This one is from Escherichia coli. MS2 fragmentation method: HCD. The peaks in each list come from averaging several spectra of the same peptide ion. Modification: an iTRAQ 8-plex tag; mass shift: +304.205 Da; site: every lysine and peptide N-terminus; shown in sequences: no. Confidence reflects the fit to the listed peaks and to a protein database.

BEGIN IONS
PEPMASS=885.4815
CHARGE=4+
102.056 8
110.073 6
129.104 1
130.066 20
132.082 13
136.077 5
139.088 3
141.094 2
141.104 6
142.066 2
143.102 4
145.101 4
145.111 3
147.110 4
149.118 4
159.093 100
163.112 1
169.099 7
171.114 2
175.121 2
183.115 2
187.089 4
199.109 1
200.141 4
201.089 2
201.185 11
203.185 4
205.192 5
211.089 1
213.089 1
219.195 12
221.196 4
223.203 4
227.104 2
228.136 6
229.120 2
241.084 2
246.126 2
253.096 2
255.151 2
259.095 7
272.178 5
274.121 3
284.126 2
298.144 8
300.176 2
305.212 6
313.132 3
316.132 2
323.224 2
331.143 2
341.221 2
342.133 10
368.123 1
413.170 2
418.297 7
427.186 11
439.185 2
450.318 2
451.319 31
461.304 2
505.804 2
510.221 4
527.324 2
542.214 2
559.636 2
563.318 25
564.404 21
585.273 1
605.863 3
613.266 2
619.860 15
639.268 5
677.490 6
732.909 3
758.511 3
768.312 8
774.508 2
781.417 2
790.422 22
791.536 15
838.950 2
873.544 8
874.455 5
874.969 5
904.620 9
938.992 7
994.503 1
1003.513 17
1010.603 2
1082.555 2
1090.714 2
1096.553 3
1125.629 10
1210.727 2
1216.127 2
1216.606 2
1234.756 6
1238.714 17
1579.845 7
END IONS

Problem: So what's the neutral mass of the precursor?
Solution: Take the m/z, subtract 1.00728, multiply what remains by 4, and you get 3537.897 Da.

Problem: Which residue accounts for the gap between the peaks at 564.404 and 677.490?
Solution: The peaks are 113.086 apart, matching leucine or isoleucine (L/I) with residue mass 113.084.

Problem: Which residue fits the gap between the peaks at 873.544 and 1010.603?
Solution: Delta = 137.059; match: histidine (H) (residue mass 137.059).

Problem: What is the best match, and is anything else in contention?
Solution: INILDHDIPEDPAEEWLGSWINLLK (confidence 99%)

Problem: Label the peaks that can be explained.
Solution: {"E immonium": 102.06, "H immonium": 110.07, "int. PA-28": 141.10, "W immonium": 159.09, "int. PA": 169.10, "int. LG": 171.11, "int. PE-28": 199.11, "int. NI-28": 200.14, "int. AE": 201.09, "int. DP": 213.09, "int. PE": 227.10, "int. NI": 228.14, "int. LD": 229.12, "int. EE-18": 241.08, "int. SW-28": 246.13, "int. DH": 253.10, "int. EE": 259.10, "int. WL-28": 272.18, "int. SW": 274.12, "int. DPA": 284.13, "int. PAE": 298.14, "int. WL": 300.18, "cleaved tag": 305.21, "int. GSW-18": 313.13, "int. EW": 316.13, "int. GSW": 331.14, "int. NIL": 341.22, "int. PED": 342.13, "int. DHD": 368.12, "int. EDPA": 413.17, "b1": 418.30, "int. PAEE": 427.19, "int. PEDP": 439.19, "y1": 451.32, "b6^2": 505.80, "int. PEDPA": 510.22, "b7^2": 563.32, "y2": 564.40, "int. PAEEW": 613.27, "b8^2": 619.86, "int. PEDPAE": 639.27, "y3": 677.49, "b10^2": 732.91, "b4": 758.51, "y4-17": 774.51, "b11-18^2": 781.42, "b11^2": 790.42, "y4": 791.54, "b12^2": 838.95, "b5": 873.54, "y5": 904.62, "b14^2": 938.99, "b15-18^2": 994.50, "b15^2": 1003.51, "b6": 1010.60, "b16^2": 1096.55, "b7": 1125.63, "a8": 1210.73, "b19-18^2": 1216.13, "b19-17^2": 1216.61, "y8": 1234.76, "b8": 1238.71, "b11": 1579.85}

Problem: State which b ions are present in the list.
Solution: b1, b4, b5, b6, b7, b8, b10, b11, b12, b14, b15 and b16.